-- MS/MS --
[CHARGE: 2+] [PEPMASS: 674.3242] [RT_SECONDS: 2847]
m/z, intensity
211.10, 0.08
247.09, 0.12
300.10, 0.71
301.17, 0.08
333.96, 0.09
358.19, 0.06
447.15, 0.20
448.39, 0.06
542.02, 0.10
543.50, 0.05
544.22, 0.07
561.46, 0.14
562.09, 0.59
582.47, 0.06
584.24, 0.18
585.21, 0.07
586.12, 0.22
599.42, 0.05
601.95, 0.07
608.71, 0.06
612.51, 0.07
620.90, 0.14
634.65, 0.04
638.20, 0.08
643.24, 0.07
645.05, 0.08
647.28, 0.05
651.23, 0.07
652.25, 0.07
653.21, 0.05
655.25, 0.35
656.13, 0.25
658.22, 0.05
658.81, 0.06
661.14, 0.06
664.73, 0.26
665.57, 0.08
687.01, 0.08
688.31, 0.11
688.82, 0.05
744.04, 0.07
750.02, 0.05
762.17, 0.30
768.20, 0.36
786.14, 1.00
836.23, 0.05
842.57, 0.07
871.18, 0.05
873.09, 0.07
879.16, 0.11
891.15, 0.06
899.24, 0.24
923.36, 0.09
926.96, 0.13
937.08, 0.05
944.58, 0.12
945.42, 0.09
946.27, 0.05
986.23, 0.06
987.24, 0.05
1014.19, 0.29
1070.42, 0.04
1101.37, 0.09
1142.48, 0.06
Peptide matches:
1) EVDLETVLDSPM, 98%
Chemical formula: C57H94N12O23S
Calculated mass: 1346.6275 Da
Error: +4.7 ppm
Explained intensity: 40%
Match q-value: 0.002
Species: Halobacterium salinarum
Specificity: one end was not made by the enzyme
Peak labels: 247.09: y(2), 333.96: y(3), 562.09: y(5), 586.12: b(5), 661.14: y(6), 687.01: b(6), 762.17: y(7), 768.20: b(7)-18, 786.14: b(7), 891.15: y(8), 899.24: b(8), 1014.19: b(9), 1101.37: b(10)

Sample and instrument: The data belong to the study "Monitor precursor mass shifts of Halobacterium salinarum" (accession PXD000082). The study's record names Halobacterium salinarum and Homo sapiens. The sample: strain: NRC-1; material: gas vesicle-depleted cell lysate; medium: complex Halobacterium medium with trace metals (CM+). Enzyme: trypsin. Measured on LTQ Orbitrap (CID). Fragment tolerance: 0.5 m/z.